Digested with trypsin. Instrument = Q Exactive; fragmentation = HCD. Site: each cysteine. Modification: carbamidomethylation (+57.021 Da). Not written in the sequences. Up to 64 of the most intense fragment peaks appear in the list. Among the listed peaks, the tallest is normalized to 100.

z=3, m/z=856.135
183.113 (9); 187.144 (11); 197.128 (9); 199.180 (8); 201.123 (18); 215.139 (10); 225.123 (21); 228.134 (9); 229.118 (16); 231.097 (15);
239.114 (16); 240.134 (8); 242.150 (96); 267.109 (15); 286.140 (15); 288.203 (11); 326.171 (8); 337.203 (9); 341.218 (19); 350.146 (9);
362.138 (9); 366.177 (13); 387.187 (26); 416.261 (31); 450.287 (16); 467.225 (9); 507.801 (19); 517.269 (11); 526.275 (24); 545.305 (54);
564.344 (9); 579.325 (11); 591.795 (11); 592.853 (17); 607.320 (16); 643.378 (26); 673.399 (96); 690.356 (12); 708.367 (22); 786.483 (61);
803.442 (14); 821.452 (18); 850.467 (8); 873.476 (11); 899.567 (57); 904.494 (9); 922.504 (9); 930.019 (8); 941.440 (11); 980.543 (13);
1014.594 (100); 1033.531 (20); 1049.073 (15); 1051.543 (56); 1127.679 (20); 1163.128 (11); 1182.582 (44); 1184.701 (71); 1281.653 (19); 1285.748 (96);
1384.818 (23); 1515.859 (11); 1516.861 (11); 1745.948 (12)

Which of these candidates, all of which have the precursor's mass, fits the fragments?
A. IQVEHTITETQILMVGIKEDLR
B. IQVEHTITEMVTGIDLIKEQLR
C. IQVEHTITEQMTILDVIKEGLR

B. b and y ions matched in the spectrum: 16 for A, 35 for B and 16 for C.

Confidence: confident, 99%
Peaks accounted for:
183.11	VT-H2O internal
187.14	TI-CO internal
197.13	TI-H2O internal
201.12	VT internal
215.14	TI internal
225.12	b2-NH3
228.13	QV internal
229.12	VE internal
231.10	TE internal
239.11	HT internal
242.15	b2
267.11	EH internal
286.14	GID internal
288.20	y2
337.20	y5(2+)
341.22	b3
362.14	TEM internal
366.18	VEH internal
387.19	TGID internal
416.26	y3
450.29	y7(2+)
467.23	VEHT internal
507.80	y8(2+)
517.27	b9-H2O(2+)
526.28	b9(2+)
545.31	y4
564.34	y9(2+)
579.33	a5
591.80	b10(2+)
592.85	y10(2+)
607.32	b5
643.38	y11(2+)
673.40	y5
690.36	b6-H2O
708.37	b6
786.48	y6
803.44	b7-H2O
821.45	b7
850.47	p-NH3(3+)
873.48	y15(2+)
899.57	y7
904.49	b8-H2O
922.50	b8
930.02	y16(2+)
980.54	y17(2+)
1014.59	y8
1033.53	b9-H2O
1049.07	y18(2+)
1051.54	b9
1127.68	y9
1163.13	y20(2+)
1182.58	b10
1184.70	y10
1281.65	b11
1285.75	y11
1384.82	y12
1515.86	y13
1516.86	y13 iso1
1745.95	y15